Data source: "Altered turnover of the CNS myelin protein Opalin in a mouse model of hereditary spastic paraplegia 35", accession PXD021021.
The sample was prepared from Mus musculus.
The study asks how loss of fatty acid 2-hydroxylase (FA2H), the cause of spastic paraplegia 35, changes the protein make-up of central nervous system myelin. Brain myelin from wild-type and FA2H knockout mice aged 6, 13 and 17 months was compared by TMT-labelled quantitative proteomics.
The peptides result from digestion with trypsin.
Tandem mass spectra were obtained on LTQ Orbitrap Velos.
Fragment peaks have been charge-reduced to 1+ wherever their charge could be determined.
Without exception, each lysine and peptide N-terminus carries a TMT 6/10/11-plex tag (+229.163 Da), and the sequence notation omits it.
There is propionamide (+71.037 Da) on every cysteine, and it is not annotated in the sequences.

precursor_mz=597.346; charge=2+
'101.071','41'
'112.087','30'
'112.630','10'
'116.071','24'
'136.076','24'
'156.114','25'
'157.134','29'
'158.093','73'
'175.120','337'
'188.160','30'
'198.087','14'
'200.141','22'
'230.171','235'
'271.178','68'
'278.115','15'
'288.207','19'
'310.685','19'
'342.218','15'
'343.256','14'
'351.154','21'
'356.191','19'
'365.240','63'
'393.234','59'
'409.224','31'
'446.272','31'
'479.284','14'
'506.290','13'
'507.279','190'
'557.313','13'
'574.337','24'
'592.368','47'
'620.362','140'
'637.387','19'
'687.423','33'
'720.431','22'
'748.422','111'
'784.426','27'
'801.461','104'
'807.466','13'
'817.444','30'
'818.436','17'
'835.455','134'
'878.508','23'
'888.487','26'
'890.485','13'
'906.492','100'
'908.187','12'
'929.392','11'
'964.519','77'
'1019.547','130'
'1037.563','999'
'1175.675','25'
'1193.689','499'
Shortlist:
1) YNLQSALR, near certain
Chemical formula: C50[13C]4H89N14[15N]O15
Theoretical neutral mass: 1192.6767 Da
Intensity explained: 61%
Bonds covered: 7 of 7
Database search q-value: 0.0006
Protein match: Contactin-associated protein 1 (Cntnap1, O54991)
Location: 1012-1019
Organism: Mus musculus
Precursor neutral mass: 1192.677 Da
Residues the ladder does not order: none
Assigned peaks: 1193.689 prec, 175.120 y1, 230.171 cleaved tag, 507.279 b2, 620.362 b3, 835.455 b5, 748.422 b4, 801.461 y7, 906.492 b6, 158.093 y1-NH3, 271.178 y2-NH3, 365.240 a1, 393.234 b1, 592.368 a3, 101.071 imm Q, 687.423 y6, 446.272 y4, 817.444 b5-H2O, 112.087 imm R-NH3, 784.426 y7-NH3, 888.487 b6-H2O, 574.337 y5, 136.076 imm Y, 720.431 a4, 288.207 y2, 818.436 b5-NH3, 342.218 y3-NH3, 479.284 a2, 557.313 y5-NH3